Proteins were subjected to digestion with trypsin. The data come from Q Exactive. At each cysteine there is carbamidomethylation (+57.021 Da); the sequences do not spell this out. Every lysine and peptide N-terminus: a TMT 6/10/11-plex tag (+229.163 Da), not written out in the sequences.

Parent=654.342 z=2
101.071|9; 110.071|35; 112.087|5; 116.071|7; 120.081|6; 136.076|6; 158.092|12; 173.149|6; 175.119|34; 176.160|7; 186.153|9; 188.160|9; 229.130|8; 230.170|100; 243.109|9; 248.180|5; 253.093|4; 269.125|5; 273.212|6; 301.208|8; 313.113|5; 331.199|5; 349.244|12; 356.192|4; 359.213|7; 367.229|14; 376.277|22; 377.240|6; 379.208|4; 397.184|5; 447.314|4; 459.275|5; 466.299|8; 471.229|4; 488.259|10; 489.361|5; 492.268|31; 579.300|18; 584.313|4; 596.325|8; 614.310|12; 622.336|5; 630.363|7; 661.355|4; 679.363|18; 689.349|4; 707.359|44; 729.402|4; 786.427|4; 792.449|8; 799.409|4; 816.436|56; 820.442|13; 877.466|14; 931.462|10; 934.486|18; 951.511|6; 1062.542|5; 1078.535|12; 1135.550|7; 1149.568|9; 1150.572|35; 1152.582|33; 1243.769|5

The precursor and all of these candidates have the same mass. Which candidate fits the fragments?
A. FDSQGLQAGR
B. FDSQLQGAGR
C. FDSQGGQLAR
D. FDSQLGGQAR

Choice D (FDSQLGGQAR). In terms of matched b and y ions, the counts are 9 for A, 10 for B, 9 for C and 13 for D.

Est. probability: 90%
Fragment matches:
tag ion: 230.170
y8: 816.436
b4: 707.359
y1: 175.119
b2: 492.268
a4: 679.363
b7: 934.486
b3: 579.300
b6: 877.466
b5: 820.442
y1-17: 158.092
a1: 349.244
y5: 488.259
y9: 931.462
Imm-Q: 101.071
internal-GGQ: 243.109
a5: 792.449
y2-17: 229.130
b1: 377.240
Imm-F: 120.081
Imm-R-17: 112.087
b8: 1062.542
y5-17: 471.229
b4-18: 689.349
y8-17: 799.409
internal-QLGG: 356.192
y7: 729.402
y6-17: 584.313